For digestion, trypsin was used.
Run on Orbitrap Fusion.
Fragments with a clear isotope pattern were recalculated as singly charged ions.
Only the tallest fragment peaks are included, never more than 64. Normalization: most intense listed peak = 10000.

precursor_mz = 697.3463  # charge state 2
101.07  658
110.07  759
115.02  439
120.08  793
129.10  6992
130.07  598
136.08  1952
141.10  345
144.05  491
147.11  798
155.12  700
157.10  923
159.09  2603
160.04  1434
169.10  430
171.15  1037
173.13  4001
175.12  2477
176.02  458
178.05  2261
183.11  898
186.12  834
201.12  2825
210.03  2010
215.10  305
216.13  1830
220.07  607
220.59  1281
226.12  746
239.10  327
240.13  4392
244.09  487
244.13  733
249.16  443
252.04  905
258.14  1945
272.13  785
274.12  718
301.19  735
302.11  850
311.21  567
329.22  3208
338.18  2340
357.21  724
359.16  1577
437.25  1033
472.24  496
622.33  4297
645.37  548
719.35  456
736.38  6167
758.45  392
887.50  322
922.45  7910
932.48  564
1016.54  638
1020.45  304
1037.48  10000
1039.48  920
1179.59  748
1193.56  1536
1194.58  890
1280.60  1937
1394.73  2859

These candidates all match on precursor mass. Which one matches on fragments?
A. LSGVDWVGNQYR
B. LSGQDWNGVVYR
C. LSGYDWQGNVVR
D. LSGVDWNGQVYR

It's D: LSGVDWNGQVYR. Matched ions (b and y): 11 for A, 7 for B, 5 for C and 13 for D.

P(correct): 99%
Peak labels: y1 (175.12), y2 (338.18), y3 (437.25), y5 (622.33), y6 (736.38), y7 (922.45), y8 (1037.48), y10 (1193.56), y11 (1280.60), b2 (201.12), b3 (258.14), b4 (357.21), b5 (472.24), y6-NH3 (719.35), y8-NH3 (1020.45), b2-H2O (183.11), b3-H2O (240.13), b10-NH3 (1039.48), a2 (173.13), a4 (329.22), int(GV-CO) (129.10), int(GV) (157.10), int(VD) (215.10), int(SGV-H2O) (226.12), int(SGV) (244.13), int(GVD) (272.13), int(DW-CO) (274.12), int(DW) (302.11), int(SGVD) (359.16), immonium Q (101.07), immonium Y (136.08), immonium W (159.09)